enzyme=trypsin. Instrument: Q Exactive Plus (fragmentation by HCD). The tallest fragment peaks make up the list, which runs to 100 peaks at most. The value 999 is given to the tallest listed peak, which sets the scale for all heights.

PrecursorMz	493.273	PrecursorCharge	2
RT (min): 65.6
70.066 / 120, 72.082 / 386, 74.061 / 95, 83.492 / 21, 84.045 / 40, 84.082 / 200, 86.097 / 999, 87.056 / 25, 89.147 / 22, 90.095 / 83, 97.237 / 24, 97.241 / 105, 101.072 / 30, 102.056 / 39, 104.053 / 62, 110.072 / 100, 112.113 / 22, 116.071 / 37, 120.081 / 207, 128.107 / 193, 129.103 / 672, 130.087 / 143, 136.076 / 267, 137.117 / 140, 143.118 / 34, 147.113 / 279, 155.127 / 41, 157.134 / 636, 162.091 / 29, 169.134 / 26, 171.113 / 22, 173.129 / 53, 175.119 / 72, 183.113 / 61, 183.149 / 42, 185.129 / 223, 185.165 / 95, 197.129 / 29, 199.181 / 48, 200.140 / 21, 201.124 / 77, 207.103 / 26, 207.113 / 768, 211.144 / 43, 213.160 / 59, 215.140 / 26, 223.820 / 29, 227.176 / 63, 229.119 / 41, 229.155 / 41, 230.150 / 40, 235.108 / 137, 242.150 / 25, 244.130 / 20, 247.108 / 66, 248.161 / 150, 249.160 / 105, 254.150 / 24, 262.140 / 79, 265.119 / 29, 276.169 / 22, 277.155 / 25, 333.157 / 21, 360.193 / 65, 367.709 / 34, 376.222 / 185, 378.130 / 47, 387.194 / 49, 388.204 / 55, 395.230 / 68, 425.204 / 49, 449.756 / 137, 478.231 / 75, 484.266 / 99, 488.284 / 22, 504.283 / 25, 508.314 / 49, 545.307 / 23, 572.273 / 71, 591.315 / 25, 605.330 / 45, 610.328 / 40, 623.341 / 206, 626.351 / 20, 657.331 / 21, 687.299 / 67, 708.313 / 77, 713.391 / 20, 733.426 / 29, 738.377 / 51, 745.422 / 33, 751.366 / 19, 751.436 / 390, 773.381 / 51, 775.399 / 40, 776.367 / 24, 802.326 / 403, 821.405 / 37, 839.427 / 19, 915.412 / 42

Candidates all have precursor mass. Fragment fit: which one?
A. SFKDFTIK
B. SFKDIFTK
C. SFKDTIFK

B, i.e. SFKDIFTK.

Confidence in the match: near certain, 99%
Annotated peaks:
| m/z | ion |
|---|---|
| 74.061 | T immonium |
| 84.082 | K-NH3 immonium |
| 86.097 | L/I immonium |
| 120.081 | F immonium |
| 129.103 | y1-H2O |
| 130.087 | y1-NH3 |
| 147.113 | y1 |
| 201.124 | int DI-CO |
| 207.113 | a2 |
| 229.119 | int DI |
| 230.150 | y2-H2O |
| 235.108 | b2 |
| 244.130 | int KD |
| 248.161 | y2 |
| 276.169 | int FK |
| 367.709 | y6-NH3^2 |
| 376.222 | y6^2 |
| 395.230 | y3 |
| 449.756 | y7^2 |
| 478.231 | b4 |
| 484.266 | p-H2O^2 |
| 504.283 | int FKDI |
| 508.314 | y4 |
| 591.315 | b5 |
| 605.330 | y5-H2O |
| 623.341 | y5 |
| 733.426 | y6-H2O |
| 738.377 | b6 |
| 751.436 | y6 |
| 839.427 | b7 |
Looks chimeric with: ALDDFYDK (2+, m/z 493.73): b2 185.129, y2 262.140, y3 425.204, y4 572.273, y5 687.299, y6 802.326, y7 915.412